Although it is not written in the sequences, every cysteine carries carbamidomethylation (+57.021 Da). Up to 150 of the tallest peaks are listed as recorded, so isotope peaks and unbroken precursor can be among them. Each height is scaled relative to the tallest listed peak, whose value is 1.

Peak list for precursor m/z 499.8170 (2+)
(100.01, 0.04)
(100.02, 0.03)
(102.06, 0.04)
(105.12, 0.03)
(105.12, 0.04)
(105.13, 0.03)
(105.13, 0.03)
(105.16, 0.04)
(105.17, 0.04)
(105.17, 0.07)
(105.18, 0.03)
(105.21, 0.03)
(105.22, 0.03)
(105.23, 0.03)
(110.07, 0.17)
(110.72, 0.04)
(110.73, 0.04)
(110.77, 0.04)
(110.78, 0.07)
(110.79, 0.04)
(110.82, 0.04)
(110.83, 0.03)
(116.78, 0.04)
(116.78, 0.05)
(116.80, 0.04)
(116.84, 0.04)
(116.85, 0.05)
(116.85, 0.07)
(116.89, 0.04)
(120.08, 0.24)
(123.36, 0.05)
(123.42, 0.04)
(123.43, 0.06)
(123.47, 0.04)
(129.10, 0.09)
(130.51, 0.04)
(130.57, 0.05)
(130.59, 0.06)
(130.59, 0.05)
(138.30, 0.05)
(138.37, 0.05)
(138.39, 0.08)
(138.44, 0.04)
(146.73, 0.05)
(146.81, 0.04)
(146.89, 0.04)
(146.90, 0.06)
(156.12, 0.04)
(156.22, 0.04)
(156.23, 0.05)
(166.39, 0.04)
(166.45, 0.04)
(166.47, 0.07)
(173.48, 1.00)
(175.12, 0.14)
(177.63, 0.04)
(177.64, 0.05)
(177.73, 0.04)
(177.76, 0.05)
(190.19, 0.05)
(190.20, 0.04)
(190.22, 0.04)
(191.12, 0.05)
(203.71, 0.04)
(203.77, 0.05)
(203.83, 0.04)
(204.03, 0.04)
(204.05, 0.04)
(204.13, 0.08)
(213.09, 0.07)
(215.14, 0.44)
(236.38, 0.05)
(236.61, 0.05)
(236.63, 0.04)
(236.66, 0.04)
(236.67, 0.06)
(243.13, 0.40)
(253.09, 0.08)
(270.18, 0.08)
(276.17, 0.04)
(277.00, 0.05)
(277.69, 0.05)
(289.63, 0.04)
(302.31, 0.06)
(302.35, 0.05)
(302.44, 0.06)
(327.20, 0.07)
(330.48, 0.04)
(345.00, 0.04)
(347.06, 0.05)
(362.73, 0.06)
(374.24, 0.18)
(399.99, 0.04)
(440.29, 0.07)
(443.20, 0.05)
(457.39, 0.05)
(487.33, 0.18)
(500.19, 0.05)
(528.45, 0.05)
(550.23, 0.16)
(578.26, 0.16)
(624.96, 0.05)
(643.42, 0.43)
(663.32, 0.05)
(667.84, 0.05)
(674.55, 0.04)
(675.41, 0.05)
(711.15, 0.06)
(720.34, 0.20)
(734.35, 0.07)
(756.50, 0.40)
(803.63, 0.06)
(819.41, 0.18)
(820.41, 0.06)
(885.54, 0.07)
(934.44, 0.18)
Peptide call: LEIGVIGLGK [0.99]
Mods: none
Calculated monoisotopic mass: 997.6172 Da
Precursor mass error: +2.3 ppm
Matched intensity: 26%
Bond coverage: 6 of 9
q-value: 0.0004
Protein: Potassium uptake protein TrkA, putative (DVU_0412, Q72F06)
Order not fixed by the main ion series: G4-V5, G7-L8, G9-K10
Identified fragments:
204.13  y_2
374.24  y_4
487.33  y_5
643.42  y_7
756.50  y_8
885.54  y_9
243.13  b_2
129.10  y_1-H2O
215.14  a_2
270.18  internal-IGV
327.20  internal-GVIG
102.06  imm(E)

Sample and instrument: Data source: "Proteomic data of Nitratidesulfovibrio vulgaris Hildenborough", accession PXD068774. Taxon: Nitratidesulfovibrio vulgaris str. Hildenborough. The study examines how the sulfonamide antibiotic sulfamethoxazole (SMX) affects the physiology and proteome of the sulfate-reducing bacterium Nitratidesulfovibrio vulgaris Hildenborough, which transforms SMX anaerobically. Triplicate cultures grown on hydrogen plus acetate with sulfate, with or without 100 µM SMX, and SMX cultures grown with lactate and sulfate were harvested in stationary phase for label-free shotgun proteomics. Sample conditions: strain: Hildenborough DSM 644; material: whole cell pellet; treatment: no sulfamethoxazole; dose: 0 µM; medium: hydrogen, acetate, sulfate; time: day 31, late stationary phase; extract: tryptic digest of crude extract. The protease used was trypsin. MS2 spectra: HCD, acquired on Orbitrap Fusion.